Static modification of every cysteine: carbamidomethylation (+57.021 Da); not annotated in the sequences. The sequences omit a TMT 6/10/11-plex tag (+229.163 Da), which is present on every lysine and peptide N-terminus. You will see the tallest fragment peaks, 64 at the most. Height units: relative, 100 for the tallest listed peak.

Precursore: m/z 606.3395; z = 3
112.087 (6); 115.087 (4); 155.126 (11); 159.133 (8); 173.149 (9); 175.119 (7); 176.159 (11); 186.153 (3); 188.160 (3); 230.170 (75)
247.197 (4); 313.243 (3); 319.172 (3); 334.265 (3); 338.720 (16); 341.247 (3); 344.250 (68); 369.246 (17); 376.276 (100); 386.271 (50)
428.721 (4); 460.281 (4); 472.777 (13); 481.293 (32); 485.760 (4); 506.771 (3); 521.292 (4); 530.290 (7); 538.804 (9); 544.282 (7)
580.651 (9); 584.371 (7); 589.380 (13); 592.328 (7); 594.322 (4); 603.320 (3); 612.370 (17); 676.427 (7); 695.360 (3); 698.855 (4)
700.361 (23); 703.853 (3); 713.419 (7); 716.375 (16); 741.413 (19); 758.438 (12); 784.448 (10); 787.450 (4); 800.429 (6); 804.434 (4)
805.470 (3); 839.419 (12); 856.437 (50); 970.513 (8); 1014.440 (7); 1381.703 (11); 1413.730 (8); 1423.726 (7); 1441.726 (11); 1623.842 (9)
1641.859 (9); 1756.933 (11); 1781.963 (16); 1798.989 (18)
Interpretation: RPEEDRESGRK
Est. probability: 0.99
Precursor error: +0.5 ppm; Bonds covered: 7 of 10; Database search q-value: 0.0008; Protein match: Serine/threonine-protein kinase MARK2 (MARK2, Q7KZI7); Residues: 436-446; Order not fixed by the main ion series: P2-E3, S8-R10
Ions assigned: immonium R-NH3 (112.087) | cleaved tag (230.170) | y4++ (338.720) | y1 (376.276) | b1 (386.271) | b5++ (428.721) | y6-NH3++ (472.777) | y6++ (481.293) | b6++ (506.771) | y7-NH3++ (530.290) | y7++ (538.804) | a3 (584.371) | y8-H2O++ (594.322) | y8++ (603.320) | b3 (612.370) | y4 (676.427) | a4 (713.419) | y10++ (716.375) | b4 (741.413) | y5-H2O (787.450) | y5 (805.470) | b5-NH3 (839.419) | b5 (856.437) | y10-H2O (1413.730) | b10-H2O (1423.726) | b10 (1441.726)

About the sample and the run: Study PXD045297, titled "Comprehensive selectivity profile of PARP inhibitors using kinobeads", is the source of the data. Taxonomy: Homo sapiens. The digestion used trypsin.